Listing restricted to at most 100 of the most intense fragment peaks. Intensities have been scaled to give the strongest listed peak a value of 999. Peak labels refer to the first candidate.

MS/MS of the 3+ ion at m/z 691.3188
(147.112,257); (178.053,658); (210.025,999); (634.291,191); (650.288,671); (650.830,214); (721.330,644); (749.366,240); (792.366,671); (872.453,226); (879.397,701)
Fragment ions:
y1 147.11
y5 650.29
y8 879.40
b6 634.29
b7 721.33
b8 792.37
Call: DKTMSASAVGSSASAASQC(+57.02)QK (90%)
PTMs: carbamidomethylation on C19 | Stretches of unproven order: D1-A6, V9-A13, S14-A16, S17-Q20

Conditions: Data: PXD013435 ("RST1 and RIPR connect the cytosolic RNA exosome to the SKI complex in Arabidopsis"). Organism(s): Arabidopsis thaliana. Co-immunoprecipitation proteomics in Arabidopsis flower buds to identify partners of the cytosolic RNA exosome. GFP-tagged RST1, RIPR, RRP41, RRP45B/CER7 and RRP45A were used as baits, compared with control IPs (wild type or free GFP with anti-GFP antibodies, and anti-HA IPs). Experimental condition: strain: Col-0; material: flower buds. Digested with trypsin. Instrument: Q Exactive.